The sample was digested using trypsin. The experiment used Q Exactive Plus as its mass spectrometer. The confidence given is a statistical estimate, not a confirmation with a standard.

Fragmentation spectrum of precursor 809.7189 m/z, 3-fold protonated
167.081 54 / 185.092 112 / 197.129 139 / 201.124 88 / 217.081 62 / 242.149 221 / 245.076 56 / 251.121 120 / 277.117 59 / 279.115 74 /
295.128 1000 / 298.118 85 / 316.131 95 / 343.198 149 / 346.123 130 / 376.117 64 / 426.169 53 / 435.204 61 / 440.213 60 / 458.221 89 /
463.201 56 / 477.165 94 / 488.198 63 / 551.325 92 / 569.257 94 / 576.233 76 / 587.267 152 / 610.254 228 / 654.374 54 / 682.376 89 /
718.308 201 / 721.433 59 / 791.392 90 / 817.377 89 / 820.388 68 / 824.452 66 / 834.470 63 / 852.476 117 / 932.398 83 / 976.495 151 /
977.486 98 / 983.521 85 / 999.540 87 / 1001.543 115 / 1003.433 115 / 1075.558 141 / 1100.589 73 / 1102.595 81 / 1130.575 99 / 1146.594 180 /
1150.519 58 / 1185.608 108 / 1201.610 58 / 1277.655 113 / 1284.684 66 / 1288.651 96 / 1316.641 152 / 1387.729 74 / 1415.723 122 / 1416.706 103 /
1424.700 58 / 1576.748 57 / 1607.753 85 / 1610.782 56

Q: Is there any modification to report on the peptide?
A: None to report.

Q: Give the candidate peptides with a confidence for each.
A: AAVTDEMVDAFMAVRPLPSMFE
Estimated confidence: 99%
Could also be: none

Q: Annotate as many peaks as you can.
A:
int(PS-H2O)	167.08
int(PS)	185.09
int(VT)	201.12
int(TD)	217.08
b(3)	242.15
int(DE)	245.08
int(FM-CO)	251.12
y(2)-H2O	277.12
int(FM)	279.12
y(2)	295.13
int(PSM)	316.13
b(4)	343.20
int(TDE)	346.12
int(DEM)	376.12
y(3)	426.17
b(5)-H2O	440.21
b(5)	458.22
int(PSMF)	463.20
int(TDEM)	477.17
b(6)-H2O	569.26
b(6)	587.27
y(5)	610.25
b(7)	718.31
b(8)	817.38
y(7)	820.39
b(9)	932.40
y(8)	976.50
b(10)	1003.43
y(9)	1075.56
y(10)	1146.59
b(11)	1150.52
y(11)	1277.66
y(12)	1424.70
b(15)	1607.75
y(14)	1610.78

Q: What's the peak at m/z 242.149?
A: Identity of m/z 242.149: b(3) - the first 3 residues (AAV), charge 1+.